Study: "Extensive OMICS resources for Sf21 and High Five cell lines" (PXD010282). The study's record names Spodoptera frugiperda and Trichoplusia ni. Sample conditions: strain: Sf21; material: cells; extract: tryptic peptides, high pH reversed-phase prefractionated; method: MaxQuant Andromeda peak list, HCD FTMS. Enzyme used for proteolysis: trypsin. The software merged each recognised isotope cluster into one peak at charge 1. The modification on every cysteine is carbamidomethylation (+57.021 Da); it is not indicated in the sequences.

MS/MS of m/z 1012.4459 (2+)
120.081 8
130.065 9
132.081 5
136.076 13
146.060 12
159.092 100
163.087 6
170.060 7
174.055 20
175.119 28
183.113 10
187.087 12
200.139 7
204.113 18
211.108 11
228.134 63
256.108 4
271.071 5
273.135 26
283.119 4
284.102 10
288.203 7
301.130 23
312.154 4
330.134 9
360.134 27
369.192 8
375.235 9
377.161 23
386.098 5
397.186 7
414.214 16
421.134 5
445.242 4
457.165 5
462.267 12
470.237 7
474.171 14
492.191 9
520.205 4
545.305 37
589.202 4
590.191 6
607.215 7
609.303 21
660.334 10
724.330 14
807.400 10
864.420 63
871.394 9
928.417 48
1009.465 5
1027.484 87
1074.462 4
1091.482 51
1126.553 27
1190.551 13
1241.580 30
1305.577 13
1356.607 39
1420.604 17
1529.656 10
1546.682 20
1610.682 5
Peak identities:
159.092 immonium W
1027.484 y9-64
228.134 b2
864.420 y8-64
1091.482 y9
928.417 y8
1356.607 y12-64
545.305 y5-64
1241.580 y11-64
175.119 y1
1126.553 y10-64
273.135 internal NW-28
301.130 internal NW
377.161 internal WW(kyn)
609.303 y5
1546.682 y13-64
1420.604 y12
414.214 b3
724.330 y6
136.076 immonium Y
1190.551 y10
1305.577 y11
462.267 y4
211.108 b2-17
660.334 y6-64
807.400 y7-64
375.235 y3
871.394 y7
492.191 internal WW(kyn)D
120.081 immonium F
200.139 a2
607.215 internal WW(kyn)DD
397.186 b3-17
288.203 y2
1610.682 y13
421.134 internal W(kyn)DD
445.242 y4-17
1074.462 y9-17
520.205 internal W(kyn)DDV
Best candidate: INWW(kyn)DDVYGFDM(ox)SSIR (0.90)
Formula: C91H126N22O29S | Calculated mass: 2022.8782 Da | Mass error: -0.5 ppm | Backbone bonds with an ion: 14 of 15 | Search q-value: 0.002 | Observed mass: 2022.877 Da | Residues whose order the peaks leave open: I1-N2